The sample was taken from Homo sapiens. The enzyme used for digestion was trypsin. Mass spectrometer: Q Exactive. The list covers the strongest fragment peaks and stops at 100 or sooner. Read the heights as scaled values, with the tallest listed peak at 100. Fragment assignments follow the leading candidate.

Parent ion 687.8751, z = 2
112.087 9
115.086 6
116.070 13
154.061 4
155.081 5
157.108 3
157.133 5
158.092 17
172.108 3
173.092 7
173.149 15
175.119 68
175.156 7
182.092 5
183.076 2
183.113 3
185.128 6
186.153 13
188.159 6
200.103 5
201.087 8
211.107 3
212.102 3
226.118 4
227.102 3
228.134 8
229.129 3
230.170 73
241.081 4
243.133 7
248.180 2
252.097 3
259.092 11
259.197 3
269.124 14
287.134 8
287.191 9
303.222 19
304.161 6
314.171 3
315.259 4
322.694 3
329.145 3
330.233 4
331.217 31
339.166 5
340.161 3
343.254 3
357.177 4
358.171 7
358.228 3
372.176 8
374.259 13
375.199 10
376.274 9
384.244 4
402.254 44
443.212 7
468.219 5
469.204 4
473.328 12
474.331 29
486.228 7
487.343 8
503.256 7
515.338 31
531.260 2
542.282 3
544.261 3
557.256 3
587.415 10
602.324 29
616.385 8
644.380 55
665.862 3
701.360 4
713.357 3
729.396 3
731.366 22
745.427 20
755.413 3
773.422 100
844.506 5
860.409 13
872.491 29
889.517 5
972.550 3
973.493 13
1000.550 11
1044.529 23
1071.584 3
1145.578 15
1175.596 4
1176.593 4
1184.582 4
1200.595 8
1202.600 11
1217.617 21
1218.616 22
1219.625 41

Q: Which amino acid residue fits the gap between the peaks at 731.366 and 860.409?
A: The gap is 129.043, which matches glutamate (E), residue mass 129.043.

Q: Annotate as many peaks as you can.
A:
y1 +R: 175.119
y2 +E: 304.161
y3 +A: 375.199
y4 +Q: 503.256
y5 +V: 602.324
y6 +E: 731.366
y7 +E: 860.409
y8 +I: 973.493
y9 +A: 1044.529
b1 +[TMT6plex]-T: 331.217
b2 +A: 402.254
b3 +I: 515.338
b4 +E: 644.380
b5 +E: 773.422
b6 +V: 872.491
b7 +Q: 1000.550
b8 +A: 1071.584
y1-H2O: 157.108
y1-NH3: 158.092
y2-NH3: 287.134
y3-NH3: 358.171
y4-NH3: 486.228
y6-H2O: 713.357
b2-H2O: 384.244
b5-H2O: 755.413
a1: 303.222
a2: 374.259
a3: 487.343
a4: 616.385
a5: 745.427
a7: 972.550
AI-CO internal: 157.133
QA-CO internal: 172.108
AE-CO internal: 173.092
AE-H2O internal: 183.076
AI internal: 185.128
QA internal: 200.103
AE internal: 201.087
VQ internal: 228.134
EE-H2O internal: 241.081
IE internal: 243.133
EE internal: 259.092
AIE internal: 314.171
QAE internal: 329.145
EVQ-H2O internal: 339.166
EVQ internal: 357.177
IEE internal: 372.176
AIEE internal: 443.212
immonium R-NH3: 112.087
intact tag: 230.170

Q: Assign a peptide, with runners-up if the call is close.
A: [TMT6plex]-TAIEEVQAER
Match confidence: almost certain, 99%

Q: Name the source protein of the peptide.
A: Prolyl 3-hydroxylase 1 (P3H1, Q32P28), residues 570 to 579.